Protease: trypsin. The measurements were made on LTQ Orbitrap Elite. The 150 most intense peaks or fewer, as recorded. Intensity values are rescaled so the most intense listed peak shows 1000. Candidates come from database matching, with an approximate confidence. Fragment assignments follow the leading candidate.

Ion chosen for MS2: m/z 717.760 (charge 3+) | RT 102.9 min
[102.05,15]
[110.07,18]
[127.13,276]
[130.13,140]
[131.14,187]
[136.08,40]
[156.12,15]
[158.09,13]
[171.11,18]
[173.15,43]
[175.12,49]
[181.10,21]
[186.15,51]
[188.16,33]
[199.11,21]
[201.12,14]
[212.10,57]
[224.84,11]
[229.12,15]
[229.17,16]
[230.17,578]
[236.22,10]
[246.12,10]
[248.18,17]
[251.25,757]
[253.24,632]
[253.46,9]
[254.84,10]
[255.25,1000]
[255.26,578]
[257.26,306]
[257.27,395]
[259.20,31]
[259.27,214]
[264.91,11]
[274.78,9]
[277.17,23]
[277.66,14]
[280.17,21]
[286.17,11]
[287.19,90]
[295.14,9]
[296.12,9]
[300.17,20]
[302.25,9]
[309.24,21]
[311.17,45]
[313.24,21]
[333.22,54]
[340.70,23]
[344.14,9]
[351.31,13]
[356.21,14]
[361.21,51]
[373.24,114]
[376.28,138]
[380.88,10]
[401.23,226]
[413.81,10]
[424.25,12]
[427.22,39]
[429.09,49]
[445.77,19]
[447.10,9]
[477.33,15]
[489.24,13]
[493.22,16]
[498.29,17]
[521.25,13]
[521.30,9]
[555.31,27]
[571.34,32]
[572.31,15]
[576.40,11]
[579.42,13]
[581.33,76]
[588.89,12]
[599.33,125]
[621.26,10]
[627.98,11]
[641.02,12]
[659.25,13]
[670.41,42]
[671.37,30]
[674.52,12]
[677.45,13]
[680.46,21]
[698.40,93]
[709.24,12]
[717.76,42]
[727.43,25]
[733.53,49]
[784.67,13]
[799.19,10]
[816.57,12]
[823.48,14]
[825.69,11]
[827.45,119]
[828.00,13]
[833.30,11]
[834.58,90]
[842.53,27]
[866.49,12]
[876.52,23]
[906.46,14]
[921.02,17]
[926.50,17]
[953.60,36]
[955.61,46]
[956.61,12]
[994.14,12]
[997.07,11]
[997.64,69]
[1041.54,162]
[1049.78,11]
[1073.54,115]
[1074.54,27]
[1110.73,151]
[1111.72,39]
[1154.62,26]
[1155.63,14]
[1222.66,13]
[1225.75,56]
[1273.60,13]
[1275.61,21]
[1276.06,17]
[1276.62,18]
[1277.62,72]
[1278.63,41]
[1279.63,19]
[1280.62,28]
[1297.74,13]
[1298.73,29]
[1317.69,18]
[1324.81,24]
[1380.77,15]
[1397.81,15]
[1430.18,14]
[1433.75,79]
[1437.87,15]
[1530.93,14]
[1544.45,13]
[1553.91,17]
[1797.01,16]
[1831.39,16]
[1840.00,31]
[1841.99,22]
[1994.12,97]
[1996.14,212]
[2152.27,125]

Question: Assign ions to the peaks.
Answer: {"376.28": "y1+", "733.53": "y2+", "834.58": "y3+", "997.64": "y4+", "1110.73": "y5+", "1225.75": "y6+", "727.43": "y8++", "287.19": "b1+", "401.23": "b2+", "498.29": "b3+", "599.33": "b4+", "698.40": "b5+", "827.45": "b6+", "1041.54": "b8+", "1154.62": "b9+", "1317.69": "b10+", "816.57": "y3-H2O+", "581.33": "b4-H2O+", "259.20": "a1+", "373.24": "a2+", "571.34": "a4+", "670.41": "a5+", "717.76": "p+++", "344.14": "EVD internal", "427.22": "PTVE internal", "102.05": "imm. E", "136.08": "imm. Y", "230.17": "whole tag", "127.13": "reporter ion", "130.13": "reporter ion", "131.14": "reporter ion", "1155.63": "b9+ iso1"}

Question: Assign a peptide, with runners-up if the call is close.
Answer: {"(tmt)-GNPTVEVDLYTK(tmt)K(tmt)": "confident"}